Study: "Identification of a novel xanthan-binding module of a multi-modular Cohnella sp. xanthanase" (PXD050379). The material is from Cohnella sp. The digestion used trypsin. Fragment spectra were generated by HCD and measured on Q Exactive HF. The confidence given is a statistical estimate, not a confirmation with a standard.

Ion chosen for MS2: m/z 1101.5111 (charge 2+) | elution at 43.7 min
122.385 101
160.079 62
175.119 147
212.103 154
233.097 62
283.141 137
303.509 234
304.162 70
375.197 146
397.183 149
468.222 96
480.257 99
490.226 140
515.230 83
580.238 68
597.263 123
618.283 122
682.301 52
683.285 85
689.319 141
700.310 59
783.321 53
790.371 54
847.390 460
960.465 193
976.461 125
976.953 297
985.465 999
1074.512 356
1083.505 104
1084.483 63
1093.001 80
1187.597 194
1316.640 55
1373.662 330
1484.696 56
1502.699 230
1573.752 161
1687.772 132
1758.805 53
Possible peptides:
1. MTPNANAEGELNLGTAQDAER (very high)
Molecular formula: C88H144N28O36S
Theoretical neutral mass: 2201.0019 Da
Intensity explained: 88%
Cleavages seen: 18 of 20
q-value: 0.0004
Source protein: Flagellar hook protein FlgE (flgG, A0ABT6THA3)
Location: 201-221
Stretches of unproven order: M1-T2, P3-N4
Fragment annotation:
- y1, 175.119
- y2, 304.162
- y3, 375.197
- y4, 490.226
- y5, 618.283
- y6, 689.319
- y7, 790.371
- y8, 847.390
- y9, 960.465
- y10, 1074.512
- y11, 1187.597
- y12, 1316.640
- y13, 1373.662
- y14, 1502.699
- y15, 1573.752
- y16, 1687.772
- y17, 1758.805
- y19^2+, 985.465
- b2, 233.097
- b5, 515.230
- b7, 700.310
- y14-H2O, 1484.696
- y19-H2O^2+, 976.461
- y19-NH3^2+, 976.953
- b7-H2O, 682.301
- b7-NH3, 683.285
- parent-NH3^2+, 1093.001
- internal PN, 212.103
- internal PNA, 283.141
- internal PNAN, 397.183
- internal PNANA, 468.222
- internal PNANAE, 597.263